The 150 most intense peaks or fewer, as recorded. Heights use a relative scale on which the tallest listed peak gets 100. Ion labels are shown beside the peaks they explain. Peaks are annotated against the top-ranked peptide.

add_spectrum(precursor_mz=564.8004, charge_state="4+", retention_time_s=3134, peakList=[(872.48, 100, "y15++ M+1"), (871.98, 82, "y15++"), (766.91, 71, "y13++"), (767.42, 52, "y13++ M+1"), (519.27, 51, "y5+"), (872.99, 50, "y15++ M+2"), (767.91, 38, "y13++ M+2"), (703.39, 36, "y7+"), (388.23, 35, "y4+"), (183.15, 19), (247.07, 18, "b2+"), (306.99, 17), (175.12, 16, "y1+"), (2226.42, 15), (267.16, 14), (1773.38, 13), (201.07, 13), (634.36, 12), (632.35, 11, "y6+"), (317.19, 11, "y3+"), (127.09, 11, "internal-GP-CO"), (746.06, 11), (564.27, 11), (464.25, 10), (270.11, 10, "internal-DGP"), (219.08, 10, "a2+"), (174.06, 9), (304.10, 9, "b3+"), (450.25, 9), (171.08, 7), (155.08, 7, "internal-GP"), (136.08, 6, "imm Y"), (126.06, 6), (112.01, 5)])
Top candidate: MDGPLPLPYRHYIAIMAAAR (0.99)
Modifications: none; Monoisotopic mass: 2255.1707 Da; Share of listed intensity explained: 78%; Bonds covered: 10 of 19; Protein: Sestrin-3 (SESN3, P58005); Residues: 99-118; Order taken from the database: M1-D2, P4-L5, P6-L7, P8-I13

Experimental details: The sample was obtained from Homo sapiens. Enzymatic digestion was performed using trypsin. Fragmented using HCD.